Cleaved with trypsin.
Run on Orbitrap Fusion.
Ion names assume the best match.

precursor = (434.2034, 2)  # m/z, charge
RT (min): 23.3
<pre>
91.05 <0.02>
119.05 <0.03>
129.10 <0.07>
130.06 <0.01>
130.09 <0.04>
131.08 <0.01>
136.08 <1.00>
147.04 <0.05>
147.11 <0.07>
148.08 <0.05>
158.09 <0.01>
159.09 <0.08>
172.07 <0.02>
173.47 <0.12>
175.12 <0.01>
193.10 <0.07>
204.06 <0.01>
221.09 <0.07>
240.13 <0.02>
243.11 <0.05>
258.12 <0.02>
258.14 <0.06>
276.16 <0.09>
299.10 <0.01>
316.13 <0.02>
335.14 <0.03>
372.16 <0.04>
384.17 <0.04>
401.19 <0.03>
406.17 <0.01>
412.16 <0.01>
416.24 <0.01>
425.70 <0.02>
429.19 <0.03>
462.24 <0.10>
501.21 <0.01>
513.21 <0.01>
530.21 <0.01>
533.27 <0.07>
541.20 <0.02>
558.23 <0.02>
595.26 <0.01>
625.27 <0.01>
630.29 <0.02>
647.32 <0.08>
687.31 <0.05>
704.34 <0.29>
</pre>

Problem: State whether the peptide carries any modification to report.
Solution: No, there is none to report.

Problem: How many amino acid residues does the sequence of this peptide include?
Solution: 7 amino acid residues.

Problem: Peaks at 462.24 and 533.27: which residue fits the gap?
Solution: Difference 71.03, in line with alanine (A) (residue mass 71.04).

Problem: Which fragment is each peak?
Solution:
  129.10 y1-H2O
  130.09 y1-NH3
  136.08 immonium Y
  147.11 y1
  159.09 immonium W
  172.07 internal-GN
  193.10 a2
  221.09 b2
  243.11 internal-GNA
  258.12 internal-AW
  258.14 y2-H2O
  276.16 y2
  316.13 internal-WE
  335.14 b3
  372.16 internal-NAW
  406.17 b4
  429.19 internal-GNAW
  462.24 y3
  501.21 internal-NAWE
  533.27 y4
  630.29 y5-NH3
  647.32 y5
  687.31 y6-NH3
  704.34 y6

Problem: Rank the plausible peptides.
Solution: {"YGNAWEK": "99%"}